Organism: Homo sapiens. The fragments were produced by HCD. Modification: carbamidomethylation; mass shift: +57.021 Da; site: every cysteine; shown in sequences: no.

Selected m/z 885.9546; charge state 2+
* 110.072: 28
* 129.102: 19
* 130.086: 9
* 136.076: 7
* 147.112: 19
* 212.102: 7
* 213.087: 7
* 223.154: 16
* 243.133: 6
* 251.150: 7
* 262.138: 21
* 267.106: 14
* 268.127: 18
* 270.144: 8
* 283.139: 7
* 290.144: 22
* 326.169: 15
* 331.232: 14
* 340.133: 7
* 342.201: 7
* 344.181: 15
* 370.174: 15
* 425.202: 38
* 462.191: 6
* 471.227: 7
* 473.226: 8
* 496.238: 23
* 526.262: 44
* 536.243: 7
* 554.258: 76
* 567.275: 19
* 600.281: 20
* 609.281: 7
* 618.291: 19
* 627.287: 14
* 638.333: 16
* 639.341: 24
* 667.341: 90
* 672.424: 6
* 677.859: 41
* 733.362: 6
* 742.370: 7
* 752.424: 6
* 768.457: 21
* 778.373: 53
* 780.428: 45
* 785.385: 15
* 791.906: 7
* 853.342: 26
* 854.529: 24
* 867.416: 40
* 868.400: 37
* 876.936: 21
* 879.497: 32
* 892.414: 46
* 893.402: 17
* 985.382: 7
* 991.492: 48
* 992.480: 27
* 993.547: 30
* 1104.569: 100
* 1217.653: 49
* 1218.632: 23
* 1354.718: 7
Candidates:
* TSVEHIIVNPNAAYDK [99%]
Formula: C78H123N21O26
Monoisotopic mass: 1769.8948 Da
Source protein: Dynactin subunit 2 (DCTN2, Q13561)
Residues: 41-56
Residues whose order the peaks leave open: T1-S2, P10-N11
Annotated peaks:
y10	1104.57
b6	667.34
b5	554.26
y7	778.37
y11	1217.65
y9	991.49
y8	892.41
b7	780.43
a5	526.26
y12++	677.86
y3	425.20
b8	879.50
b9	993.55
Imm-H	110.07
y4	496.24
y2	262.14
precursor-H2O++	876.94
y1	147.11
y1-H2O	129.10
y5	567.28
b12++	638.33
internal HI-CO	223.15
y1-NH3	130.09
b3-H2O	270.14
internal HI	251.15
Imm-Y	136.08
internal NP	212.10
b5-H2O	536.24
y14++	791.91
y13++	742.37
internal PNA	283.14
y12	1354.72
y13-H2O++	733.36